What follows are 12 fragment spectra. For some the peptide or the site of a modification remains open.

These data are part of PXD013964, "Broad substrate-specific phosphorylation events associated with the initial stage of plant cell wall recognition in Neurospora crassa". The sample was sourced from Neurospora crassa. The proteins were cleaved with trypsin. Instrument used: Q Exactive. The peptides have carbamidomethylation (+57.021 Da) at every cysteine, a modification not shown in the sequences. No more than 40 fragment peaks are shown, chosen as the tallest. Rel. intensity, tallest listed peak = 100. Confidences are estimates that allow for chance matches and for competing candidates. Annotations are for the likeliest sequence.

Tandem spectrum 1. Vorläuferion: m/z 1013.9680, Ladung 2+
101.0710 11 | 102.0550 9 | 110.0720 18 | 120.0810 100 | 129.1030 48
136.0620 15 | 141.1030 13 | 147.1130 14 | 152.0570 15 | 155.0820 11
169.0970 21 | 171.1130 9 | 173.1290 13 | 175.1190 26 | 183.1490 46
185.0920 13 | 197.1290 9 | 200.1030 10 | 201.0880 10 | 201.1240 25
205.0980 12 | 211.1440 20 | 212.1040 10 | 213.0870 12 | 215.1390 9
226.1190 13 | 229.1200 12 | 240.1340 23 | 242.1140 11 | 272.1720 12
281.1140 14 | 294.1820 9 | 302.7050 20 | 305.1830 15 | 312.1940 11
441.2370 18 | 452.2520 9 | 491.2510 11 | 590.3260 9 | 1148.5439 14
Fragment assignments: 147.1130 -> y1 +K, 305.1830 -> y3 +SA, 491.2510 -> y5 +AD, 590.3260 -> y6 +V, 1148.5439 -> y12, 129.1030 -> y1-H2O, 201.1240 -> y2-NH3, 242.1140 -> b3-H3PO4, 452.2520 -> b5-H3PO4, 102.0550 -> imm E
Candidates, best first:
- S[Phospho]ATPITEVADTAAEVADSAK, tentative
- SAT[Phospho]PITEVADTAAEVADSAK, doubtful
- SATPIT[Phospho]EVADTAAEVADSAK, doubtful
The site of the modification is ambiguous.
Protein's organism: Neurospora crassa

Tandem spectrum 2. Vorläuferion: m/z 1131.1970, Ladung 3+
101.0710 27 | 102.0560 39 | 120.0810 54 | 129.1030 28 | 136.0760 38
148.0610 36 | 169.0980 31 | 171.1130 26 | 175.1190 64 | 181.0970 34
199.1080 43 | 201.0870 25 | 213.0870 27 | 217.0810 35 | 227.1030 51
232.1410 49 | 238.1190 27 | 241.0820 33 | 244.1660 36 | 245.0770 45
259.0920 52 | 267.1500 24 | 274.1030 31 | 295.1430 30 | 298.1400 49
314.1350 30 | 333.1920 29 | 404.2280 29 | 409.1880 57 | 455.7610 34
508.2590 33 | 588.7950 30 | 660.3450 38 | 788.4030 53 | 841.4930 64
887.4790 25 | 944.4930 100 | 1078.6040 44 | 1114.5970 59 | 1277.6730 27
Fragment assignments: 175.1190 -> y1 +R, 232.1410 -> y2 +G, 333.1920 -> y3 +T, 404.2280 -> y4 +A, 660.3450 -> y6 +QQ, 788.4030 -> y7 +Q, 887.4790 -> y8 +V, 944.4930 -> y9 +G, 1114.5970 -> y11 +GL, 1277.6730 -> y12 +Y, 101.0710 -> imm Q, 120.0810 -> imm F, 136.0760 -> imm Y
Candidates, best first:
- GNNGLTAAAS[Phospho]PTTQSTQQFSAYGLGVQQQATGR picked at isotope +1, doubtful
- GNNGLTAAASPTTQSTQQFS[Phospho]AYGLGVQQQATGR picked at isotope +1, doubtful
- GNNGLT[Phospho]AAASPTTQSTQQFSAYGLGVQQQATGR picked at isotope +1, doubtful
The site of the modification is ambiguous.

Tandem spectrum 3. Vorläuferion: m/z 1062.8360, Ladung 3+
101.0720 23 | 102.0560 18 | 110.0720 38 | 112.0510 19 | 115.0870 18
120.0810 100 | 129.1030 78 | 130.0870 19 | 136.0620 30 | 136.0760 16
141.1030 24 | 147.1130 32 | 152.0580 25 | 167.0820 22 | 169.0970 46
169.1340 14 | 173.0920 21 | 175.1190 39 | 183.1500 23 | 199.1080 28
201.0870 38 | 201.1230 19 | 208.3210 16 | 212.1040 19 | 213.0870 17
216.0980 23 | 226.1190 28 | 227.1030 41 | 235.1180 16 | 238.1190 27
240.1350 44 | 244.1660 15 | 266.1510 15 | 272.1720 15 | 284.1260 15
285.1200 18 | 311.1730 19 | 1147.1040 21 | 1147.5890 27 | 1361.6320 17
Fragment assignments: 147.1130 -> y1 +K, 1361.6320 -> y12, 1147.1040 -> y21++, 201.0870 -> b2 +AE, 129.1030 -> y1-H2O, 130.0870 -> y1-NH3, 201.1230 -> y2-NH3, 173.0920 -> a2, 240.1350 -> int. PAA, 311.1730 -> int. PAAA, 101.0720 -> imm Q, 102.0560 -> imm E, 110.0720 -> imm H, 120.0810 -> imm F
Candidates, best first:
- AESQS[Phospho]PAAAPAATTKPHKPDQDAFNENLAK picked at isotope +1, doubtful
- EAPAEFTEHQRAVFCVFSGQGVT[Phospho]NLRR, doubtful

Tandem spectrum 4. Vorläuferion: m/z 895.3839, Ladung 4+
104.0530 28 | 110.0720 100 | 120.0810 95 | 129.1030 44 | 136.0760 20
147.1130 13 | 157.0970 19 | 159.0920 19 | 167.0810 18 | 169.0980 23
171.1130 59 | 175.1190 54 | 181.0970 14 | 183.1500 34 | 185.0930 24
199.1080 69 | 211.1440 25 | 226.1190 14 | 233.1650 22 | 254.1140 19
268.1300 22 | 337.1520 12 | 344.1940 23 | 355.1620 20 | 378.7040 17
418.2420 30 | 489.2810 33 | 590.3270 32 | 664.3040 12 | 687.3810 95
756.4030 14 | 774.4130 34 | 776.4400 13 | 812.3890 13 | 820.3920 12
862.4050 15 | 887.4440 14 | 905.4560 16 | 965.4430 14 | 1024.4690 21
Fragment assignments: 175.1190 -> y1 +R, 418.2420 -> y4 +GSV, 489.2810 -> y5 +A, 590.3270 -> y6 +T, 687.3810 -> y7 +P, 344.1940 -> y7++, 199.1080 -> b2 +TP, 756.4030 -> y8-H3PO4, 378.7040 -> y8-H3PO4++, 887.4440 -> y9-H3PO4, 181.0970 -> b2-H2O, 268.1300 -> b3-H2O, 355.1620 -> b4-H2O, 171.1130 -> a2, 157.0970 -> int. PS-CO, 167.0810 -> int. PS-H2O, 185.0930 -> int. PS, 664.3040 -> int. PSLNHD, 104.0530 -> imm M, 110.0720 -> imm H, 120.0810 -> imm F
Candidates, best first:
- TPSSPSLNHDFFSDMSTHTNNSSTMS[Phospho]PTAGSVR picked at isotope +1, doubtful
- TPSS[Phospho]PSLNHDFFSDMSTHTNNSSTMSPTAGSVR picked at isotope +1, doubtful
- TPSSPSLNHDFFSDMSTHTNNSS[Phospho]TMSPTAGSVR picked at isotope +1, doubtful
- TPSSPSLNHDFFSDMSTHTNNS[Phospho]STMSPTAGSVR picked at isotope +1, doubtful
The site of the modification is ambiguous.

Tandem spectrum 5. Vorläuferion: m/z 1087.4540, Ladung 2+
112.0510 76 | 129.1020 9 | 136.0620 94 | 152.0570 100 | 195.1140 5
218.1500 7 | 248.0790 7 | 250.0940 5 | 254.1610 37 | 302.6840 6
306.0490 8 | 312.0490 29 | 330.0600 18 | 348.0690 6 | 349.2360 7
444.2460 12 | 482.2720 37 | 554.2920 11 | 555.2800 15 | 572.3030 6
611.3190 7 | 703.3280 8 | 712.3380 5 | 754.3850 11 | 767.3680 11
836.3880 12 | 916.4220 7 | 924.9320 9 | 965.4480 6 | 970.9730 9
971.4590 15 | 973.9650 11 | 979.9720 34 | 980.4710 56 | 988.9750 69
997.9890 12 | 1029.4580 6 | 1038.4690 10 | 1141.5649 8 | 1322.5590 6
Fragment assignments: 218.1500 -> y2 +AK, 444.2460 -> y4 +PE, 572.3030 -> y5 +Q, 1141.5649 -> y10, 254.1610 -> b2 +RP, 482.2720 -> b4 +LD, 611.3190 -> b5 +E, 129.1020 -> y1-H2O, 554.2920 -> y5-H2O, 555.2800 -> y5-NH3, 349.2360 -> b3-H2O, 767.3680 -> b7-H3PO4
Candidates, best first:
- RPLDESS[Phospho]S[Phospho]PSRNDQPEAK picked at isotope +1, tentative
- RPLDES[Phospho]SS[Phospho]PSRNDQPEAK picked at isotope +1, doubtful
The site of the modification is ambiguous.

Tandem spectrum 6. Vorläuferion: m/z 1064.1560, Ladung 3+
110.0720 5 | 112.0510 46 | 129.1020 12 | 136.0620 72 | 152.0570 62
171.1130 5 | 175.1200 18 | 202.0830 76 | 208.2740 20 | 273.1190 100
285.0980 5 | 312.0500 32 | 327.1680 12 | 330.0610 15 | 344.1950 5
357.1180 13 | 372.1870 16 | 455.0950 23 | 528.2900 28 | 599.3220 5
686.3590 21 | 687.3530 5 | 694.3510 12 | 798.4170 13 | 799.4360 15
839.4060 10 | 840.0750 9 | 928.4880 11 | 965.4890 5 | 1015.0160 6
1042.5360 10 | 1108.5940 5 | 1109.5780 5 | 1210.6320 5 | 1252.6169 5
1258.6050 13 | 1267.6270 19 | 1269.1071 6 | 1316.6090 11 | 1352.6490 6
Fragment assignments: 175.1200 -> y1 +R, 528.2900 -> y4 +PQQ, 599.3220 -> y5 +A, 686.3590 -> y6 +S, 799.4360 -> y7 +I, 928.4880 -> y8 +E, 1042.5360 -> y9 +N, 1316.6090 -> y24++, 202.0830 -> b2 +SN, 273.1190 -> b3 +A, 372.1870 -> b4 +V, 1267.6270 -> y24-H3PO4++, 344.1950 -> a4, 171.1130 -> int. AV, 110.0720 -> imm H
Candidates, best first:
- SNAVADPSTVTRSS[Phospho]PTSTNGHNEISAPQQR picked at isotope +1, doubtful
- SNAVADPSTVTRSSPTS[Phospho]TNGHNEISAPQQR picked at isotope +1, doubtful
- SNAVADPS[Phospho]TVTRSSPTSTNGHNEISAPQQR picked at isotope +1, doubtful
- SNAVADPSTVTRS[Phospho]SPTSTNGHNEISAPQQR picked at isotope +1, doubtful
The site of the modification is ambiguous.

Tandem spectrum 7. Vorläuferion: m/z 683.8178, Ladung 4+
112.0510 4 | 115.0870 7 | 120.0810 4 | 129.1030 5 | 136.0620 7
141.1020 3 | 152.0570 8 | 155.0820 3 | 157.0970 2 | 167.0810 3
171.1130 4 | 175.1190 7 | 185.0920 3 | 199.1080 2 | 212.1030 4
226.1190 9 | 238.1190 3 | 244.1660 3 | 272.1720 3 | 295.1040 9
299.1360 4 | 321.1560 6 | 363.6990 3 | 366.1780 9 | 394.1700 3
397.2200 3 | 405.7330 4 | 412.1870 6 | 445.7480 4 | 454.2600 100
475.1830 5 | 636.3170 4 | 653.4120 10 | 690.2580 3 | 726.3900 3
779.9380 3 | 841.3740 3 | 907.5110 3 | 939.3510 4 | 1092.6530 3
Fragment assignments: 175.1190 -> y1 +R, 405.7330 -> y7++, 907.5110 -> y8 +P, 454.2600 -> y8++, 939.3510 -> b9, 397.2200 -> y7-NH3++, 445.7480 -> y8-NH3++, 690.2580 -> b6-H2O, 841.3740 -> b9-H3PO4, 155.0820 -> int. GP, 157.0970 -> int. SP-CO, 167.0810 -> int. SP-H2O, 171.1130 -> int. PT-CO, 185.0920 -> int. SP, 199.1080 -> int. PT, 226.1190 -> int. PQ, 475.1830 -> int. PFDD, 120.0810 -> imm F
Candidates, best first:
- DRAS[Phospho]PTSSGPQVSPFDDPPPRPTSR picked at isotope +1, tentative

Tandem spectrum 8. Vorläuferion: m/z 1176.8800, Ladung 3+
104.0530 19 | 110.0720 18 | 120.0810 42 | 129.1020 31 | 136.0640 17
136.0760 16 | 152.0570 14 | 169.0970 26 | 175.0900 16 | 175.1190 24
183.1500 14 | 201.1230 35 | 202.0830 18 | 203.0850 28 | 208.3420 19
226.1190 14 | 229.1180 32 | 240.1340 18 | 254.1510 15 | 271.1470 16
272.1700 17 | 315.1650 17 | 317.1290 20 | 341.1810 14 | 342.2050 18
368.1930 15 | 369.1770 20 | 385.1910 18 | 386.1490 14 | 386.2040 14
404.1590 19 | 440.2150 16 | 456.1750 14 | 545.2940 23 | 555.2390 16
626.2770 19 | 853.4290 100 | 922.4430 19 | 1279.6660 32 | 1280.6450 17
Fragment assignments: 175.1190 -> y1 +R, 853.4290 -> y8, 203.0850 -> b2 +MA, 317.1290 -> b3 +N, 404.1590 -> b4 +S, 922.4430 -> y9-H3PO4, 1279.6660 -> y12-H3PO4, 386.1490 -> b4-H2O, 175.0900 -> a2, 169.0970 -> int. AP, 201.1230 -> int. SL, 202.0830 -> int. NS, 229.1180 -> int. DL, 315.1650 -> int. NSL, 386.2040 -> int. ANSL, 456.1750 -> int. PDDQ, 555.2390 -> int. PDDQV, 626.2770 -> int. PDDQVA, 104.0530 -> imm M, 110.0720 -> imm H, 120.0810 -> imm F
Candidates, best first:
- MANSLAPDDQVAVVTASDLHDPFLS[Phospho]PPGQNNAR picked at isotope +1, tentative

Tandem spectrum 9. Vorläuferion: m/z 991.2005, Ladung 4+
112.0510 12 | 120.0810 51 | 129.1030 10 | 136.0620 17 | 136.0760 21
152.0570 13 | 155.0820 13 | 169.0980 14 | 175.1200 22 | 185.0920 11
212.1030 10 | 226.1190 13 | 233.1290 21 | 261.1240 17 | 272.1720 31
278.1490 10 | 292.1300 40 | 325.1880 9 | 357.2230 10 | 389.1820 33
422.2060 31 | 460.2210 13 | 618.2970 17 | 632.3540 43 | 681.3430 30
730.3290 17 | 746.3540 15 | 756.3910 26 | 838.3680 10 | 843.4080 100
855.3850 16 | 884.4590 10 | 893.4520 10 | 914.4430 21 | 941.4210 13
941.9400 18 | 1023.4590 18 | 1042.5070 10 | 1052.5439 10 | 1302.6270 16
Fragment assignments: 175.1200 -> y1 +R, 618.2970 -> y6, 746.3540 -> y8 +GA, 843.4080 -> y9 +P, 422.2060 -> y9++, 914.4430 -> y10 +A, 1042.5070 -> y11 +Q, 1302.6270 -> y13 +PY, 212.1030 -> b2 +NP, 1023.4590 -> b11, 226.1190 -> int. APG, 325.1880 -> int. PLN, 389.1820 -> int. PYQ, 460.2210 -> int. PYQA, 136.0760 -> imm Y
Candidates, best first:
- NPSGPSPM[Oxidation]APAPLNTTSSPPPGNQY[Phospho]TPYQAPGASGANNR picked at isotope +2, doubtful
- NPSGPSPM[Oxidation]APAPLNTTSS[Phospho]PPPGNQYTPYQAPGASGANNR picked at isotope +2, doubtful
- NPSGPSPM[Oxidation]APAPLNTTSSPPPGNQYT[Phospho]PYQAPGASGANNR picked at isotope +2, doubtful
The site of the modification is ambiguous.

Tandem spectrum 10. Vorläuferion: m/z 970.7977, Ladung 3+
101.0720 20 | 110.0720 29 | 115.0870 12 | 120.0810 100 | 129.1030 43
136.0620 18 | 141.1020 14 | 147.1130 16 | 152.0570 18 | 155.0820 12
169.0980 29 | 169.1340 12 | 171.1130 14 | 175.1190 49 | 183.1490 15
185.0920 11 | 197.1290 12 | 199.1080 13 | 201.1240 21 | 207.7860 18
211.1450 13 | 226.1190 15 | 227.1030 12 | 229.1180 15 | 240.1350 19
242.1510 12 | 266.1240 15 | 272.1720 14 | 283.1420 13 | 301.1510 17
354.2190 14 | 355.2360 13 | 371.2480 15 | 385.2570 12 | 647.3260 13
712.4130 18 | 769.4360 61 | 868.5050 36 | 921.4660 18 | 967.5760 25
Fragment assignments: 175.1190 -> y1 +R, 712.4130 -> y8, 769.4360 -> y9 +G, 868.5050 -> y10 +V, 967.5760 -> y11 +V, 171.1130 -> b2 +LG, 354.2190 -> y3-NH3, 301.1510 -> int. GVGS, 355.2360 -> int. GVVV, 120.0810 -> imm F
Candidates, best first:
- LGFVDGLCVGVGSGS[Phospho]DGEGVVVGGGGGLPVR picked at isotope +1, doubtful
- LGFVDGLCVGVGS[Phospho]GSDGEGVVVGGGGGLPVR picked at isotope +1, doubtful
The site of the modification is ambiguous.

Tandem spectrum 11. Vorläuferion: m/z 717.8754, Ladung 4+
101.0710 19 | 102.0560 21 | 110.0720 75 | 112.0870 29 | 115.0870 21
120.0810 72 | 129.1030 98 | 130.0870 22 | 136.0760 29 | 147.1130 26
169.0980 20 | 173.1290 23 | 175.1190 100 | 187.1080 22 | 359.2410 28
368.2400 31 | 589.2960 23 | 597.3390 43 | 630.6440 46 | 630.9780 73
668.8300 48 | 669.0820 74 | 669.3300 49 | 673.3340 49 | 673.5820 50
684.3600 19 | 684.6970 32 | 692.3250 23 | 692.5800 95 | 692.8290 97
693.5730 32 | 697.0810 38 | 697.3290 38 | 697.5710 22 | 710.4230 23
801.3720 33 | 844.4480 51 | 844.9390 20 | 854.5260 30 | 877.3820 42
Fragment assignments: 147.1130 -> y1 +K, 854.5260 -> y8, 597.3390 -> b5, 710.4230 -> b6 +I, 129.1030 -> y1-H2O, 130.0870 -> y1-NH3, 175.1190 -> b3-H2O++, 101.0710 -> imm Q, 102.0560 -> imm E, 112.0870 -> imm R-NH3
Candidates, best first:
- RPITEIQS[Phospho]PNENLAIEQPAKRPSAK picked at isotope +1, tentative

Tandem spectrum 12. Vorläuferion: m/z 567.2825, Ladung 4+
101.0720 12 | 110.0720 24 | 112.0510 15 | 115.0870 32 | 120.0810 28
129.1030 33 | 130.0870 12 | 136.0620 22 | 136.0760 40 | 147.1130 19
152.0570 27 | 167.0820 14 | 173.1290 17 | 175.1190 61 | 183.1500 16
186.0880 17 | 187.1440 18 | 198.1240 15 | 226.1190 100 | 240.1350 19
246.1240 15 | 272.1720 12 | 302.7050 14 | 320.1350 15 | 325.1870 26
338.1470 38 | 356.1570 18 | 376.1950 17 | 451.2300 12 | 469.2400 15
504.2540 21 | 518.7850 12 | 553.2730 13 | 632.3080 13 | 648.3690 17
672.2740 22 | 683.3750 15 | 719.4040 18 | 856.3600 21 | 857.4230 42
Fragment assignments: 175.1190 -> y1 +R, 504.2540 -> y5, 632.3080 -> y6 +Q, 857.4230 -> y8 +PQ, 672.2740 -> b7-H2O, 856.3600 -> b9-H2O, 101.0720 -> imm Q
Candidates, best first:
- VPS[Phospho]PAASPSPIPQVPQQSGGQR picked at isotope +1, doubtful
- VPSPAAS[Phospho]PSPIPQVPQQSGGQR picked at isotope +1, doubtful
- VPSPAASPS[Phospho]PIPQVPQQSGGQR picked at isotope +1, doubtful
The site of the modification is ambiguous.